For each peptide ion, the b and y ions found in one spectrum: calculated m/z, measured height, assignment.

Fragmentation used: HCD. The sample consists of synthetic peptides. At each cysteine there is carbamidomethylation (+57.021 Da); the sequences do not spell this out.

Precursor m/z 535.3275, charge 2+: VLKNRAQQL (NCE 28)
1) 132.102[2] = y1
2) 213.160[26] = b2
3) 260.160[15] = y2
4) 341.255[1] = b3
5) 341.722[1] = b6 2+
6) 388.219[3] = y3
7) 405.751[6] = b7 2+
8) 429.251[100] = y7 2+
9) 455.298[3] = b4
10) 459.256[1] = y4
11) 469.780[46] = b8 2+
12) 485.793[59] = y8 2+
13) 611.399[6] = b5
14) 615.357[8] = y5
15) 682.436[10] = b6
16) 729.400[58] = y6
17) 810.494[36] = b7
18) 857.495[94] = y7
19) 938.553[2] = b8
20) 970.579[8] = y8

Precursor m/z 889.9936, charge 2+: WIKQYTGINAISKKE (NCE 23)
1) 276.155[27] = y2
2) 300.171[20] = b2
3) 404.250[8] = y3
4) 428.266[9] = b3
5) 491.282[28] = y4
6) 556.324[16] = b4
7) 719.388[10] = b5
8) 740.412[100] = y13 2+
9) 789.446[11] = y7
10) 796.954[22] = y14 2+
11) 816.467[97] = b14 2+
12) 959.552[15] = y9
13) 1060.600[22] = y10
14) 1223.663[23] = y11
15) 1288.705[15] = b11
16) 1351.722[26] = y12
17) 1479.817[11] = y13

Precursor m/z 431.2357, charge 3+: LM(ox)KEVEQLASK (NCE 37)
1) 147.113[52] = y1
2) 195.114[11] = b3 2+
3) 209.637[1] = y4 2+
4) 234.145[100] = y2
5) 259.636[2] = b4 2+
6) 261.127[16] = b2
7) 305.182[81] = y3
8) 309.170[2] = b5 2+
9) 373.691[2] = b6 2+
10) 389.222[6] = b3
11) 418.266[38] = y4
12) 437.721[2] = b7 2+
13) 516.290[2] = y9 2+
14) 518.264[17] = b4
15) 546.325[10] = y5
16) 589.808[1] = y10 2+
17) 617.333[5] = b5
18) 675.367[9] = y6
19) 746.375[2] = b6
20) 774.436[7] = y7
21) 874.434[2] = b7
22) 903.478[8] = y8
23) 1031.573[1] = y9

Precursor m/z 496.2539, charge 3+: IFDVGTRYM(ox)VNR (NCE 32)
1) 175.119[9] = y1
2) 261.160[11] = b2
3) 289.162[1] = y2
4) 376.187[10] = b3
5) 388.230[2] = y3
6) 427.719[1] = y6 2+
7) 475.255[10] = b4
8) 478.243[3] = y7 2+
9) 506.753[25] = y8 2+
10) 556.287[57] = y9 2+
11) 613.801[100] = y10 2+
12) 633.324[1] = b6
13) 687.335[71] = y11 2+
14) 698.329[2] = y5

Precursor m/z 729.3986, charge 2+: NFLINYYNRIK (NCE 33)
1) 147.113[4] = y1
2) 260.197[2] = y2
3) 262.119[79] = b2
4) 347.206[6] = y5 2+
5) 375.203[93] = b3
6) 416.298[5] = y3
7) 428.737[1] = y6 2+
8) 485.759[6] = y7 2+
9) 488.287[5] = b4
10) 530.341[11] = y4
11) 542.301[7] = y8 2+
12) 598.843[11] = y9 2+
13) 599.804[1] = b9 2+
14) 602.330[1] = b5
15) 672.377[4] = y10 2+
16) 693.404[27] = y5
17) 765.393[2] = b6
18) 856.468[28] = y6
19) 970.510[100] = y7
20) 1083.595[69] = y8
21) 1196.679[32] = y9
22) 1198.600[2] = b9
23) 1311.684[1] = b10

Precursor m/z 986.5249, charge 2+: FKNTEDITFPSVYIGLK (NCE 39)
1) 147.113[63] = y1
2) 260.197[27] = y2
3) 276.171[52] = b2
4) 317.218[100] = y3
5) 390.214[36] = b3
6) 430.302[70] = y4
7) 491.261[8] = b4
8) 593.366[65] = y5
9) 620.304[11] = b5
10) 692.434[16] = y6
11) 735.331[13] = b6
12) 779.466[8] = y7
13) 848.415[9] = b7
14) 876.519[78] = y8
15) 949.463[9] = b8
16) 1023.587[14] = y9
17) 1096.531[10] = b9
18) 1124.635[17] = y10
19) 1481.789[4] = y13

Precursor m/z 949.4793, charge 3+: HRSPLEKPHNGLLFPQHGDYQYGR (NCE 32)
1) 175.119[7] = y1
2) 232.140[4] = y2
3) 294.167[15] = b2
4) 381.199[6] = b3
5) 395.204[5] = y3
6) 498.220[12] = y8 2+
7) 523.262[3] = y4
8) 541.796[13] = b9 2+
9) 591.336[10] = b5
10) 598.818[9] = b10 2+
11) 610.776[27] = y10 2+
12) 627.329[8] = b11 2+
13) 683.871[25] = b12 2+
14) 686.326[33] = y5
15) 720.379[29] = b6
16) 740.413[42] = b13 2+
17) 801.353[4] = y6
18) 813.947[62] = b14 2+
19) 825.905[4] = y14 2+
20) 848.474[33] = b7
21) 858.374[23] = y7
22) 882.926[5] = y15 2+
23) 926.502[6] = b16 2+
24) 951.456[5] = y16 2+
25) 995.032[3] = b17 2+
26) 995.433[20] = y8
27) 999.982[15] = y17 2+
28) 1064.030[8] = y18 2+
29) 1081.056[11] = b19 2+
30) 1082.585[5] = b9
31) 1123.492[7] = y9
32) 1220.544[100] = y10
33) 1226.617[8] = b21 2+
34) 1277.135[4] = y22 2+
35) 1367.613[32] = y11
36) 1480.697[12] = y12
37) 1593.781[6] = y13
38) 1626.886[4] = b14
39) 1650.802[6] = y14
40) 1764.845[5] = y15

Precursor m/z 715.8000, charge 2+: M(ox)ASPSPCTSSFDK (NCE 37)
1) 147.113[6] = y1
2) 219.080[100] = b2
3) 262.140[10] = y2
4) 306.112[20] = b3
5) 409.208[6] = y3
6) 471.205[18] = y8 2+
7) 490.197[1] = b5
8) 496.240[9] = y4
9) 514.721[3] = y9 2+
10) 563.248[2] = y10 2+
11) 583.272[13] = y5
12) 684.320[14] = y6
13) 844.351[9] = y7
14) 941.403[58] = y8
15) 1028.435[14] = y9
16) 1125.488[32] = y10
17) 1212.520[9] = y11
18) 1283.557[1] = y12

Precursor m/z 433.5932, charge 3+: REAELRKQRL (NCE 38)
1) 286.151[17] = b2
2) 288.203[10] = y2
3) 350.732[98] = y5 2+
4) 357.188[29] = b3
5) 378.212[10] = b6 2+
6) 407.275[51] = y6 2+
7) 416.262[11] = y3
8) 442.259[17] = b7 2+
9) 486.231[100] = b4
10) 506.288[20] = b8 2+
11) 507.314[13] = y8 2+
12) 544.357[42] = y4
13) 571.836[23] = y9 2+
14) 599.315[12] = b5

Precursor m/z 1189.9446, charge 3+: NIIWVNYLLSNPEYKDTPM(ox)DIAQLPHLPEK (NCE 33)
1) 147.113[3] = y1
2) 228.134[100] = b2
3) 276.155[3] = y2
4) 341.218[76] = b3
5) 373.208[41] = y3
6) 486.292[15] = y4
7) 527.298[30] = b4
8) 623.351[5] = y5
9) 626.366[11] = b5
10) 720.404[61] = y6
11) 752.895[8] = y13 2+
12) 833.488[9] = y7
13) 903.472[12] = b7
14) 924.980[3] = y16 2+
15) 961.547[5] = y8
16) 1016.556[4] = b8
17) 1032.584[12] = y9
18) 1119.559[11] = y19 2+
19) 1145.668[10] = y10
20) 1176.581[3] = y20 2+
21) 1220.097[6] = y21 2+
22) 1260.695[4] = y11
23) 1276.639[5] = y22 2+
24) 1473.241[5] = b25 2+
25) 1504.783[9] = y13
26) 1605.830[5] = y14
27) 1720.857[3] = y15